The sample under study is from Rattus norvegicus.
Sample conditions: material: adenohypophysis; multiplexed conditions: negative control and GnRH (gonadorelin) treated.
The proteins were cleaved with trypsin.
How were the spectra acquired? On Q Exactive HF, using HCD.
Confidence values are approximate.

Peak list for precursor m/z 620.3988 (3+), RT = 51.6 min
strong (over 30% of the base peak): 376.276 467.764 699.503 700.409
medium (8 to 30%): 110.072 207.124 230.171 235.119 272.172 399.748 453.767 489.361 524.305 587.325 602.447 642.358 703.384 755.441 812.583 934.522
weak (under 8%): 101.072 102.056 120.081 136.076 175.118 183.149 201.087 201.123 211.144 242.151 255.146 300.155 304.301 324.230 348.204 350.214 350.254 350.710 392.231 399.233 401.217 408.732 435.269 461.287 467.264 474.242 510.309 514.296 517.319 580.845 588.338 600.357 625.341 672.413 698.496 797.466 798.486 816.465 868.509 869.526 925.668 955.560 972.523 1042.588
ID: (+229.16)-DELLPHILPLLK(+229.16), 99%
Calculated monoisotopic mass: 1858.1698 Da; Error: +2.6 ppm; Cleavages seen: 10 of 11; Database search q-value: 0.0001; Protein: Transportin-1 (Tnpo1, F1LQP9); Location: 378-389; Protein's organism: Rattus norvegicus
Matched peaks:
y1 +K(+229.16) 376.276
y2 +L 489.361
y3 +L 602.447
y4 +P 699.503
y4²⁺ 350.254
y5 +L 812.583
y6 +I 925.668
b2 +(+229.16)-DE 474.242
b3 +L 587.325
b4 +L 700.409
b5 +P 797.466
b6 +H 934.522
b6²⁺ 467.764
b7²⁺ +I 524.305
b8²⁺ +L 580.845
a4 672.413
internal-LP-CO 183.149
internal-PH-CO 207.124
internal-LP 211.144
internal-PH 235.119
internal-LLP 324.230
internal-LPH 348.204
internal-LLPH 461.287
immonium E 102.056
immonium H 110.072
intact tag 230.171
Another precursor seems to contribute: (+229.16)-SSLADISSLLQIEPR [z=3] - y1 175.118, y2 272.172, y3 401.217, b3 517.319, y5 642.358, b5 703.384, y6 755.441, b6 816.465, y8 955.560, y9 1042.588